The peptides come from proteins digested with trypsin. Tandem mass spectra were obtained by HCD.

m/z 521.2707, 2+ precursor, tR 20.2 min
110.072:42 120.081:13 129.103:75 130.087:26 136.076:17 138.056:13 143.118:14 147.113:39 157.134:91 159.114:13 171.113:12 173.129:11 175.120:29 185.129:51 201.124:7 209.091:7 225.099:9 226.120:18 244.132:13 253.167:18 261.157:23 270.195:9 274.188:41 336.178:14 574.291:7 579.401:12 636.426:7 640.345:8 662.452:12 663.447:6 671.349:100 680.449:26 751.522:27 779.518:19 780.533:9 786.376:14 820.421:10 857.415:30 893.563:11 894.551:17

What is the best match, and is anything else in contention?
- ALADPNADVR	confident, 99%

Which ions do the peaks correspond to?
157.134: a2; 175.120: y1; 185.129: b2; 274.188: y2; 336.178: y6++; 574.291: y5; 671.349: y6; 786.376: y7; 857.415: y8
Probable second peptide in the scan: IRPVLTVNK/2 at m/z 520.34, with 147.113: y1; 261.157: y2; 270.195: b2; 579.401: b5; 680.449: b6; 779.518: b7; 893.563: b8